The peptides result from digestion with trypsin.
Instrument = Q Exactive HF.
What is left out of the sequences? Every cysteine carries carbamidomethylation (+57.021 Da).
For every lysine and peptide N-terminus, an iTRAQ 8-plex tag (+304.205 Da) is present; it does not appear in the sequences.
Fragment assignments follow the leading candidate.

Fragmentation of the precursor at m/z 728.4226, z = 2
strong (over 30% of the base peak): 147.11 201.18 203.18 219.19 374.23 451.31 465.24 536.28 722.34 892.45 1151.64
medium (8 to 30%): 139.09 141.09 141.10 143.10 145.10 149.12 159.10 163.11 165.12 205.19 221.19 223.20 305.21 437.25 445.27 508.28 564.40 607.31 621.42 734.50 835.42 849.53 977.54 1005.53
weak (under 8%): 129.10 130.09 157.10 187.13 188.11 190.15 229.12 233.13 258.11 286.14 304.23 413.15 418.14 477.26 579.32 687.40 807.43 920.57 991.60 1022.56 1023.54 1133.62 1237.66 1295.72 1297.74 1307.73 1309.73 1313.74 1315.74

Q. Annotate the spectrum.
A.
| m/z | ion |
|---|---|
| 451.31 | y1 +K |
| 564.40 | y2 +L |
| 621.42 | y3 +G |
| 734.50 | y4 +L |
| 849.53 | y5 +D |
| 920.57 | y6 +A |
| 991.60 | y7 +A |
| 465.24 | b1 +C |
| 536.28 | b2 +A |
| 607.31 | b3 +A |
| 722.34 | b4 +D |
| 835.42 | b5 +L |
| 892.45 | b6 +G |
| 1005.53 | b7 +L |
| 437.25 | a1 |
| 508.28 | a2 |
| 579.32 | a3 |
| 807.43 | a5 |
| 229.12 | internal-DL |
| 286.14 | internal-DLG |
| 305.21 | intact tag |

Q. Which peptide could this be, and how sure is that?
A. CAADLGLK, 0.99

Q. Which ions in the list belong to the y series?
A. y1, y2, y3, y4, y5, y6 and y7.

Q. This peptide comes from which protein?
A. Histidine triad nucleotide binding protein 1 (HINT1, A0A452F684), residues 84 to 91; the same sequence is also encoded elsewhere (other genes: 4).

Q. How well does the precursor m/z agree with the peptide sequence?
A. -4.8 ppm, based on a calculated m/z of 728.4261.